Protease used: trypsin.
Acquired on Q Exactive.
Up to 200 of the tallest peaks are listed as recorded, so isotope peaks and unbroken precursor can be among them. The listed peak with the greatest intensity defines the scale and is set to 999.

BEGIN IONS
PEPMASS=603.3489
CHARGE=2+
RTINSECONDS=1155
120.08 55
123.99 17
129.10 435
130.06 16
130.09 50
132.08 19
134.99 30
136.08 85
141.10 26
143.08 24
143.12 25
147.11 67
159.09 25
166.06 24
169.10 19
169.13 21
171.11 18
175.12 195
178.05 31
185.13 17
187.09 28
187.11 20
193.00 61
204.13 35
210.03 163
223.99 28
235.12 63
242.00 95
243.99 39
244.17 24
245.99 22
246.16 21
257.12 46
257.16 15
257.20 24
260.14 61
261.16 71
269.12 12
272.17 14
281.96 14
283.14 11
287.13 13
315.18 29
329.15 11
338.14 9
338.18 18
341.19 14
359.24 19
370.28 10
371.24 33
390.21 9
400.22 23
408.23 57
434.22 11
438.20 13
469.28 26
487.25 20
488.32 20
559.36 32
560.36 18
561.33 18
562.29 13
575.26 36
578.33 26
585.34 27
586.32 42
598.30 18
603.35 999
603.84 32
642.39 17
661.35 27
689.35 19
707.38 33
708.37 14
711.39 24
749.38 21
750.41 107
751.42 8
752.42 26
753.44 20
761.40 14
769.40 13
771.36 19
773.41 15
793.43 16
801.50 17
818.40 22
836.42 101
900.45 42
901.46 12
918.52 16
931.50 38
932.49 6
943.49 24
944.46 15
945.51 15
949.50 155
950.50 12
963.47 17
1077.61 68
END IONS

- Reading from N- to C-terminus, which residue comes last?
  It is lysine (K).

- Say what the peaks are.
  {"147.11": "y1", "204.13": "y2", "261.16": "y3", "408.23": "y4", "578.33": "y6", "707.38": "y7", "836.42": "y8", "949.50": "y9", "1077.61": "y10", "257.20": "b2", "370.28": "b3", "129.10": "y1-H2O", "130.09": "y1-NH3", "187.11": "y2-NH3", "689.35": "y7-H2O", "818.40": "y8-H2O", "931.50": "y9-H2O", "603.35": "prec^2", "120.08": "immonium F", "932.49": "y9-H2O+i", "950.50": "y9+i"}

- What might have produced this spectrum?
  KKIEEGLFGGK (prob. 99%)

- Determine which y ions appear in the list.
  y1, y2, y3, y4, y6, y7, y8, y9 and y10.

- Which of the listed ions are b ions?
  b2 and b3.